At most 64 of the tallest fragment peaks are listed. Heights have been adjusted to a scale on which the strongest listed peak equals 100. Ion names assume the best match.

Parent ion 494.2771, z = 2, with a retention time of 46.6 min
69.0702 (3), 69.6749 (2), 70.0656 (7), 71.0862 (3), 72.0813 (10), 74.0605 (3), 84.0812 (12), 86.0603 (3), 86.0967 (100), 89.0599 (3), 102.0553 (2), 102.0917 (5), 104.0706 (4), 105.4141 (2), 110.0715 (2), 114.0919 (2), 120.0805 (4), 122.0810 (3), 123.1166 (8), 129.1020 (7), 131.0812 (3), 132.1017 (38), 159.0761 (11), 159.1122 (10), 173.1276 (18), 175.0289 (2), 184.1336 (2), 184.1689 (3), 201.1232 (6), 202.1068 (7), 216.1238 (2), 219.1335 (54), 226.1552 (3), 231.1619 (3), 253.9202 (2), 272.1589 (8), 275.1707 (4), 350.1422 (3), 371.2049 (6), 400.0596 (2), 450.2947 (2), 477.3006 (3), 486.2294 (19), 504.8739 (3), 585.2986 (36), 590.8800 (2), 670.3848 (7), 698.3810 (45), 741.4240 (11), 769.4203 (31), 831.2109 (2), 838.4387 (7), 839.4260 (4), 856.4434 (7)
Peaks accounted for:
132.1017,y1 +L
219.1335,y2 +S
371.2049,b3 +RVD
486.2294,b4 +D
585.2986,b5 +V
698.3810,b6 +L
769.4203,b7 +A
856.4434,b8 +S
114.0919,y1-H2O
201.1232,y2-H2O
272.1589,y3-H2O
838.4387,b8-H2O
839.4260,b8-NH3
670.3848,a6
741.4240,a7
131.0812,AS-CO internal
159.0761,AS internal
72.0813,V immonium
86.0967,L/I immonium
Rank 1: RVDDVLASL
Conf.: 0.99
Other candidates: none in contention
Mods: none | Formula: C42H74N12O15 | Theoretical neutral mass: 986.5397 Da | Precursor error: -0.0 ppm | Bonds covered: 6 of 8 | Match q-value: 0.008 | Organism: Homo sapiens | Neutral mass: 986.540 Da | Residues the ladder does not order: R1-D3

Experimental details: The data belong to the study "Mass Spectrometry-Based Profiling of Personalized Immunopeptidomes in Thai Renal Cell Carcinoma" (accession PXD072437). Species: Homo sapiens. Conditions of this sample: material: kidney tumour tissue; clinical group: renal cell carcinoma; extract: HLA class I immunopeptides (W6/32 immunoprecipitation); fraction: 6. The peptides were not produced by a protease digestion step. Data were collected on Q Exactive HF.